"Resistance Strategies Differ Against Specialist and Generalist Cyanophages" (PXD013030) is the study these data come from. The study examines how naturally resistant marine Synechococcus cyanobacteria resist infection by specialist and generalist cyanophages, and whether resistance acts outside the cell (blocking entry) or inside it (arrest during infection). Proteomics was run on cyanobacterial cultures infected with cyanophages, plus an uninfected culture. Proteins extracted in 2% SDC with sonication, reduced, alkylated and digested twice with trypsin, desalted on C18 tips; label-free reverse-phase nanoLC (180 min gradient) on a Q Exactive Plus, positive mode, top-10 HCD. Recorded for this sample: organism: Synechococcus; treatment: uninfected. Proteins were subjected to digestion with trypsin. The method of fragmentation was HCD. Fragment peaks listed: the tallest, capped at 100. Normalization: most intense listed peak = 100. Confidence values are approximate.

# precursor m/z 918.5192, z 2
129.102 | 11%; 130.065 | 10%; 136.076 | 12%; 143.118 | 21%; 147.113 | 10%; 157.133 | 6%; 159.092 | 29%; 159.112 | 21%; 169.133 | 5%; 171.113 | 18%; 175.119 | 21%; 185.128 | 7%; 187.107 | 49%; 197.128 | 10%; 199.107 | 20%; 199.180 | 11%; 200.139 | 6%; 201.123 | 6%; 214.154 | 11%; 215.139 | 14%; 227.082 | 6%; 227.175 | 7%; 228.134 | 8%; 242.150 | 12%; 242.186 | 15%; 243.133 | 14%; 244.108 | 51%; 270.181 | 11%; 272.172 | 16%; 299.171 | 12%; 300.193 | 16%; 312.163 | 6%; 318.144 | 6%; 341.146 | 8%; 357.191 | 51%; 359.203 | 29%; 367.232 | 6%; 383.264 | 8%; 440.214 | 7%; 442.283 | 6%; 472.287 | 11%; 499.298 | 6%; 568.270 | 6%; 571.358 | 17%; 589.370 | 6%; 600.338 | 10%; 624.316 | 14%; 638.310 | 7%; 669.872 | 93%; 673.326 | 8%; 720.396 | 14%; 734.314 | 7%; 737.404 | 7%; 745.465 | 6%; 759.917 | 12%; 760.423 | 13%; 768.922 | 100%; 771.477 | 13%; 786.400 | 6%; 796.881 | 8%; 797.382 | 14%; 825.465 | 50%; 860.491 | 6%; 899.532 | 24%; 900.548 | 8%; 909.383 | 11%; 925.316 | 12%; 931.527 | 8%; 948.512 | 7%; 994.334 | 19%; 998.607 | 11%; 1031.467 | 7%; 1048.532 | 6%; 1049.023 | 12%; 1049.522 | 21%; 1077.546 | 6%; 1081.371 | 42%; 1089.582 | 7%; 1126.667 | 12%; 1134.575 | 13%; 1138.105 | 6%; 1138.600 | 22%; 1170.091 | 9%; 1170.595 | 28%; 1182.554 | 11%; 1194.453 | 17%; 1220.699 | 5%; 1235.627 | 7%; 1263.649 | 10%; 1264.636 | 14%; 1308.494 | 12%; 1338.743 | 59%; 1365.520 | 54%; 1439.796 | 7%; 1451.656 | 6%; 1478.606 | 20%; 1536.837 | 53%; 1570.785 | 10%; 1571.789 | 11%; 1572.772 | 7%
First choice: SVLPTPDQVQSIVLSPR
P(correct): 99%
Not ruled out: nothing close
Mass error: +4.7 ppm; Matched intensity: 46%; Order not fixed by the main ion series: S1-V2, P6-D7, S11-I12
Marked peaks:
mz,ion
159.112,a2
171.113,int PT-CO
175.119,y1
187.107,b2
199.107,int PT
200.139,int QV-CO
201.123,int SI
228.134,int QV
272.172,y2
300.193,b3
341.146,int PDQ
359.203,y3
440.214,int PDQV
472.287,y4
568.270,int PDQVQ
571.358,y5
638.310,int PTPDQV
669.872,y12^2
720.396,y13^2
759.917,y14-H2O^2
760.423,y14-H2O^2 iso1
768.922,y14^2
771.477,y7
825.465,y15^2
899.532,y8
998.607,y9
1048.532,b10-NH3
1126.667,y10
1134.575,b11-H2O
1338.743,y12
1439.796,y13
1536.837,y14